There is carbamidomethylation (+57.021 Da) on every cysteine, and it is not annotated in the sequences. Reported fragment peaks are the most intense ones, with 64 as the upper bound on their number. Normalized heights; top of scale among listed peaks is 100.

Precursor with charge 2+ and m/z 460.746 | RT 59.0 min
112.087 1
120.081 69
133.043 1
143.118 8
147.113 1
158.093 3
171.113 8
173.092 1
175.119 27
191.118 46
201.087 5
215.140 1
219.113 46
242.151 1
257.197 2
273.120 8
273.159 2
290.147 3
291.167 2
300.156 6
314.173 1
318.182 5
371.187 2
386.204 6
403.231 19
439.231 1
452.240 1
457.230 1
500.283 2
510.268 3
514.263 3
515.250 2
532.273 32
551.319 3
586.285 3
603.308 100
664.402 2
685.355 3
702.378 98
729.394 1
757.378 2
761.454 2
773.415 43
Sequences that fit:
1. FAVAEIN[Deamidated]R 99%
Modified residues: deamidation on N7 | Formula: C41H65N11O13 | Calculated mass: 919.4763 Da | Explained intensity: 95% | Observed mass: 919.477 Da
Fragment ions: 112.087 = R-NH3 immonium, 120.081 = F immonium, 143.118 = internal AV-CO, 158.093 = y1-NH3, 171.113 = internal AV, 173.092 = internal AE-CO, 175.119 = y1, 191.118 = a2, 201.087 = internal AE, 219.113 = b2, 242.151 = internal AVA, 273.120 = y2-NH3, 290.147 = y2, 300.156 = internal VAE, 314.173 = internal AEI, 318.182 = b3, 386.204 = y3-NH3, 403.231 = y3, 514.263 = y4-H2O, 515.250 = y4-NH3, 532.273 = y4, 586.285 = y5-NH3, 603.308 = y5, 685.355 = y6-NH3, 702.378 = y6, 773.415 = y7

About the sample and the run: The study traces how sperm conjugation evolved across arthropods and uses comparative proteomics of spermatostyles (sperm conjugate structures) from true bugs to test for molecular convergence with beetles. Spermatostyles pooled from several males were prepared in two replicate samples per species, each split into four gel slices. Sample details: organism: Cuerna striata; material: spermatostyles (pooled from several males); extract: SDS-PAGE gel slice, in-gel tryptic digest; fraction: gel slice 4. Protease for the digest: trypsin. Spectra were acquired on Orbitrap Fusion Lumos.